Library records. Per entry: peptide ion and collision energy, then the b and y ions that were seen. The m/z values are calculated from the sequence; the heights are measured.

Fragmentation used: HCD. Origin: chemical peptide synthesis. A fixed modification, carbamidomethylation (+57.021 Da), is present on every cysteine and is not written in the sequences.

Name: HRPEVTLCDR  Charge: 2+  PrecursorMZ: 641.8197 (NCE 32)
[
* 175.119,51 y1
* 290.146,3 y2
* 294.167,54 b2
* 360.693,2 b6(2+)
* 417.235,1 b7(2+)
* 495.240,1 y8(2+)
* 497.250,1 b8(2+)
* 520.263,8 b4
* 554.764,5 b9(2+)
* 563.261,3 y4
* 573.290,8 y9(2+)
* 619.331,5 b5
* 664.308,3 y5
* 720.379,3 b6
* 763.377,12 y6
* 833.463,6 b7
* 892.419,2 y7
* 989.472,100 y8
* 1108.520,27 b9
]

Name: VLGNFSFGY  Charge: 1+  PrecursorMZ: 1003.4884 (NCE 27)
[
* 182.081,7 y1
* 213.160,38 b2
* 239.103,18 y2
* 270.181,12 b3
* 384.224,71 b4
* 386.171,49 y3
* 473.203,25 y4
* 531.293,100 b5
* 618.325,37 b6
* 620.271,33 y5
* 734.314,7 y6
* 765.393,31 b7
* 791.336,15 y7
* 822.414,16 b8
* 904.420,9 y8
]

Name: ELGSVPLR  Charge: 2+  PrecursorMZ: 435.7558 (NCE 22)
[
* 175.119,3 y1
* 242.666,2 y4(2+)
* 243.134,10 b2
* 286.182,1 y5(2+)
* 288.203,2 y2
* 300.155,1 b3
* 314.692,4 y6(2+)
* 371.235,2 y7(2+)
* 385.256,100 y3
* 387.187,1 b4
* 484.324,18 y4
* 486.256,1 b5
* 571.356,7 y5
* 628.378,54 y6
* 741.462,1 y7
]